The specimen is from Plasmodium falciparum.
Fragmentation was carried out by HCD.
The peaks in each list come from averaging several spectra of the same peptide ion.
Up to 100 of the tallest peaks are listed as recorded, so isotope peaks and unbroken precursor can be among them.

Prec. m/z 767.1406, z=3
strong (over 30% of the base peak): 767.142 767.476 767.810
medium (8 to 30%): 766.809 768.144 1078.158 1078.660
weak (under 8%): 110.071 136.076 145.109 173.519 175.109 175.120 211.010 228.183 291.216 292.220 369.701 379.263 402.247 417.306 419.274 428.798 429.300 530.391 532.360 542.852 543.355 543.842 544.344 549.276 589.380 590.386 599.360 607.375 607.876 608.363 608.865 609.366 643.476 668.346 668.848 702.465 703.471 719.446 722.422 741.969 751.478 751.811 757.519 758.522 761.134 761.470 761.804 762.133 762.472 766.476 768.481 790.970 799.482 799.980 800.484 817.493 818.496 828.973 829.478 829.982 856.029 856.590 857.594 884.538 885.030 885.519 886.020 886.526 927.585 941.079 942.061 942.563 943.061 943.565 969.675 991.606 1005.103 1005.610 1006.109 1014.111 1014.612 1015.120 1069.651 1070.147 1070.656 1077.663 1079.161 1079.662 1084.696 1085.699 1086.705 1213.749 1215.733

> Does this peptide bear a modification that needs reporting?
Yes. Modification list: an iTRAQ 4-plex tag on the N-terminus, an iTRAQ 4-plex tag on K1 and an iTRAQ 4-plex tag on K16.

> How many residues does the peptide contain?
Number of residues: 16.

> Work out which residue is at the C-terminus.
Lysine [K].

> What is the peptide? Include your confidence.
- [+144.1021]-K[+144.1021]LINVIDELRDIGLQK[+144.1021] - very strong, 99%

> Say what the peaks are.
291.216 → y1
419.274 → y2
532.360 → y3
589.380 → y4
702.465 → y5
817.493 → y6
543.842 → y8 2+
1215.733 → y9
608.363 → y9 2+
722.422 → y11 2+
828.973 → y13 2+
885.519 → y14 2+
942.061 → y15 2+
417.306 → b1
530.391 → b2
643.476 → b3
757.519 → b4
379.263 → b4 2+
856.590 → b5
428.798 → b5 2+
969.675 → b6
1084.696 → b7
542.852 → b7 2+
1213.749 → b8
607.375 → b8 2+
741.969 → b10 2+
799.482 → b11 2+
856.029 → b12 2+
884.538 → b13 2+
941.079 → b14 2+
1005.103 → b15 2+
402.247 → y2-NH3
1069.651 → y8-NH3
599.360 → y9-H2O 2+
790.970 → b11-NH3 2+
761.134 → precursor-H2O 3+
761.470 → precursor-NH3 3+
767.142 → precursor 3+
145.109 → whole tag
292.220 → y1 iso1
429.300 → b5 2+ iso1
543.355 → b7 2+ iso1
544.344 → y8 2+ iso1
590.386 → y4 iso1
607.876 → b8 2+ iso1
608.865 → y9 2+ iso1
609.366 → y9 2+ iso2
703.471 → y5 iso1
758.522 → b4 iso1
761.804 → precursor-NH3 3+ iso1
762.133 → precursor-NH3 3+ iso2
762.472 → precursor-NH3 3+ iso3
767.476 → precursor 3+ iso1
767.810 → precursor 3+ iso2
768.144 → precursor 3+ iso3
799.980 → b11 2+ iso1
800.484 → b11 2+ iso2
818.496 → y6 iso1
829.478 → y13 2+ iso1
829.982 → y13 2+ iso2
857.594 → b5 iso1
885.030 → b13 2+ iso1
886.020 → y14 2+ iso1
886.526 → y14 2+ iso2
942.563 → y15 2+ iso1
943.061 → y15 2+ iso2
943.565 → y15 2+ iso3
1005.610 → b15 2+ iso1
1006.109 → b15 2+ iso2
1070.656 → y8-NH3 iso1
1085.699 → b7 iso1
1086.705 → b7 iso2

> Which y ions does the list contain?
y1, y2, y3, y4, y5, y6, y8, y9, y11, y13, y14 and y15.

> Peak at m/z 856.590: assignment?
m/z 856.590: b5, the first 5 residues (KLINV), charge 1+.

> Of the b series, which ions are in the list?
b1, b2, b3, b4, b5, b6, b7, b8, b10, b11, b12, b13, b14 and b15.